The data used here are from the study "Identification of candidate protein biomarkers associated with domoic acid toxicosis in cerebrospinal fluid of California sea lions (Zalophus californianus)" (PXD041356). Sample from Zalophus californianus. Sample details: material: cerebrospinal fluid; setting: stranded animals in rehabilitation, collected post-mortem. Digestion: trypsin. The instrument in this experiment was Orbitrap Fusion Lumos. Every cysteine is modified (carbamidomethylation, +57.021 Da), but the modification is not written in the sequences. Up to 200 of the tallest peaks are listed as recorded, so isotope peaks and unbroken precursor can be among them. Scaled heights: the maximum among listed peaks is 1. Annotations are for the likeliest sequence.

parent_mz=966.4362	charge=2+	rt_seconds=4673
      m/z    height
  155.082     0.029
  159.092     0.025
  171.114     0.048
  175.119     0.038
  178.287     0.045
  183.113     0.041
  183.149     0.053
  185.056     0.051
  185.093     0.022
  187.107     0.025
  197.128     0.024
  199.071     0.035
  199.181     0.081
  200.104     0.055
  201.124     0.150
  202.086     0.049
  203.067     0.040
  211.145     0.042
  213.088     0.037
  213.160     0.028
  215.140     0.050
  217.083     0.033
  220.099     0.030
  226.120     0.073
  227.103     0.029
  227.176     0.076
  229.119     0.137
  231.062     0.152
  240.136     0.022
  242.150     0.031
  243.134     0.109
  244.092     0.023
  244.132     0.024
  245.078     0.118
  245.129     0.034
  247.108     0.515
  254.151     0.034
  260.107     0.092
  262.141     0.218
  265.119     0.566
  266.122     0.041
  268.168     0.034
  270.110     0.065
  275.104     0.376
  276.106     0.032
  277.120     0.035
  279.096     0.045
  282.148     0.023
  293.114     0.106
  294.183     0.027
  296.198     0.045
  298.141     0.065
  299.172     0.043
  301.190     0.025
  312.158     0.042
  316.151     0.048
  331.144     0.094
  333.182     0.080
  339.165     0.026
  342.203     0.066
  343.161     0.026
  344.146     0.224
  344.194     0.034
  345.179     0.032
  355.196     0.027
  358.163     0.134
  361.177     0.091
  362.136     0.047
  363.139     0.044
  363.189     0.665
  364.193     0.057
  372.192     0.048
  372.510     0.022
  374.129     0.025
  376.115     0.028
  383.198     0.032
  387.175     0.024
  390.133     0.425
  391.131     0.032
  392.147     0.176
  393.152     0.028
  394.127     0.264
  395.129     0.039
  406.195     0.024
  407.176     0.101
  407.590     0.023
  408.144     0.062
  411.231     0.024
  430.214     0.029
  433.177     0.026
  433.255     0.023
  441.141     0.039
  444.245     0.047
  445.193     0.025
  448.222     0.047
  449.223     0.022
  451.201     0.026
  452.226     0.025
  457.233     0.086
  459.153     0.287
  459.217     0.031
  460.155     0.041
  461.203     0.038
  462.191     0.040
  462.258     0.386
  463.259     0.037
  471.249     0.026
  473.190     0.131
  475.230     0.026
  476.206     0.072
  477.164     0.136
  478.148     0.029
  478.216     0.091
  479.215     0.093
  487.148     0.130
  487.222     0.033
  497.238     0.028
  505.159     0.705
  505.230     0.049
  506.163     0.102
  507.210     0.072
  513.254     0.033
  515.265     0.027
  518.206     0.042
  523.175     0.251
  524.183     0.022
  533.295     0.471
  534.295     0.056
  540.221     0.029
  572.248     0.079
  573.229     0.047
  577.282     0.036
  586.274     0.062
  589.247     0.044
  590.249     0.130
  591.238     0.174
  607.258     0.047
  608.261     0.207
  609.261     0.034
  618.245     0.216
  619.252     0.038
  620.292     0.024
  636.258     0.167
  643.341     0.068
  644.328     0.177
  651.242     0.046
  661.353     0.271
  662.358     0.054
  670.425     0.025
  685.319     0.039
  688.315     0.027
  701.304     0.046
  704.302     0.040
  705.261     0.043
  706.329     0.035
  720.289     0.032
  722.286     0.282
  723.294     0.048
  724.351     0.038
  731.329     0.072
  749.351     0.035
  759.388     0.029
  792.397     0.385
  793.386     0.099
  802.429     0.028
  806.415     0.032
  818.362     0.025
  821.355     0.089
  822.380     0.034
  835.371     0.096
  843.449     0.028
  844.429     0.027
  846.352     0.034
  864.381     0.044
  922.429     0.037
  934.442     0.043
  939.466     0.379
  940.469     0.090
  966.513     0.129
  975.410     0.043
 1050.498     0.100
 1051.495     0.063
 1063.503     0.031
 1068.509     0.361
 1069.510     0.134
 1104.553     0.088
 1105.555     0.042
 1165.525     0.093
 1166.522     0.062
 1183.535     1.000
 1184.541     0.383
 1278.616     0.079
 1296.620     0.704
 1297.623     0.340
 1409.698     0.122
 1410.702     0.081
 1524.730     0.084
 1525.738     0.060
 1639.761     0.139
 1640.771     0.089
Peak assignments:
262.141: y2 +DK
363.189: y3 +T
462.258: y4 +V
533.295: y5 +A
661.353: y6 +Q
792.397: y7 +M
939.466: y8 +F
1068.509: y9 +E
1183.535: y10 +D
1296.620: y11 +L
1409.698: y12 +L
1524.730: y13 +D
1639.761: y14 +D
293.114: b2 +EY
408.144: b3 +D
523.175: b4 +D
636.258: b5 +L
244.132: y2-H2O
345.179: y3-H2O
444.245: y4-H2O
643.341: y6-H2O
644.328: y6-NH3
922.429: y8-NH3
1050.498: y9-H2O
1165.525: y10-H2O
1278.616: y11-H2O
275.104: b2-H2O
390.133: b3-H2O
505.159: b4-H2O
618.245: b5-H2O
731.329: b6-H2O
846.352: b7-H2O
265.119: a2
608.261: a5
171.114: internal-AV
183.113: internal-VT-H2O
199.071: internal-TD-H2O
199.181: internal-LL-CO
200.104: internal-QA
201.124: internal-VT
203.067: internal-DD-CO
217.083: internal-TD
227.176: internal-LL
229.119: internal-DL
231.062: internal-DD
245.078: internal-DE
260.107: internal-MQ
277.120: internal-EF
298.141: internal-VTD-H2O
299.172: internal-QAV
316.151: internal-VTD
331.144: internal-MQA
342.203: internal-DLL
344.146: internal-DDL
358.163: internal-LDE
392.147: internal-DEF
394.127: internal-YDD
407.176: internal-FMQ
430.214: internal-MQAV
457.233: internal-DDLL
471.249: internal-LLDE
478.216: internal-FMQA
505.230: internal-LDEF
507.210: internal-YDDL
266.122: a2 isotope
276.106: b2-H2O isotope
364.193: y3 isotope
393.152: internal-DEF isotope
395.129: internal-YDD isotope
463.259: y4 isotope
506.163: b4-H2O isotope
524.183: b4 isotope
534.295: y5 isotope
609.261: a5 isotope
619.252: b5-H2O isotope
662.358: y6 isotope
940.469: y8 isotope
1051.495: y9-H2O isotope
1069.510: y9 isotope
1166.522: y10-H2O isotope
1184.541: y10 isotope
1297.623: y11 isotope
1410.702: y12 isotope
1525.738: y13 isotope
1640.771: y14 isotope
Peptide call: EYDDLLDEFMQAVTDK (0.99)
Elemental formula: C84H126N18O32S
Mass error: +3.7 ppm
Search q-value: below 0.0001
Taxon: Zalophus californianus
Neutral mass: 1930.858 Da